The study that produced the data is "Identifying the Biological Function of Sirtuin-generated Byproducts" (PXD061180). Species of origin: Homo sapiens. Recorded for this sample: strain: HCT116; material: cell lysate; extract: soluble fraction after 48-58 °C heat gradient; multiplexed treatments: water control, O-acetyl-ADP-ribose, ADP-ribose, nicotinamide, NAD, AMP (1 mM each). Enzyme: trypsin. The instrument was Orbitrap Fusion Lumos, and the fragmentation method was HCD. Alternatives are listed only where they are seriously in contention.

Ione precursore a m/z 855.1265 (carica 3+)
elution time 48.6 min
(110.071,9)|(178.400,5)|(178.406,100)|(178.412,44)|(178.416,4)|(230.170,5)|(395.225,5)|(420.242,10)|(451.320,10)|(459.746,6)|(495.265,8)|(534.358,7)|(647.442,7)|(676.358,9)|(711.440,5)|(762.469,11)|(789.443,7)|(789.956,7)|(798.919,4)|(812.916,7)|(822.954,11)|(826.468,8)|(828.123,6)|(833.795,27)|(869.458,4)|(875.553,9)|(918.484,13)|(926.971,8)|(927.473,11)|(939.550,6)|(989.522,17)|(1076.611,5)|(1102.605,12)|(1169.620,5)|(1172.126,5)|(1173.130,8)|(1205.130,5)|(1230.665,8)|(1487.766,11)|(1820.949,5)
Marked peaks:
451.32  y1 +K[TMTpro]
711.44  y3 +LM[Oxidation]
826.47  y4 +D
939.55  y5 +L
1076.61  y6 +H
420.24  b1 +[TMTpro]-D
676.36  b3 +QQ
789.44  b4 +L
918.48  b5 +E
989.52  b6 +A
1102.61  b7 +L
1230.67  b8 +Q
1487.77  b10 +QE
812.92  b11²⁺ +H
869.46  b12²⁺ +L
926.97  b13²⁺ +D
534.36  y2-CH4SO
647.44  y3-CH4SO
762.47  y4-CH4SO
875.55  y5-CH4SO
833.80  precursor-CH4SO³⁺
110.07  immonium H
927.47  b13²⁺ M+1
Top candidate: [TMTpro]-DQQLEALQQEHLDLM[Oxidation]K[TMTpro] 99%
Modifications: a TMTpro tag on the N-terminus, oxidation on M15 and a TMTpro tag on K16; Precursor error: -1.3 ppm; Residues the ladder does not order: Q9-E10, L14-M15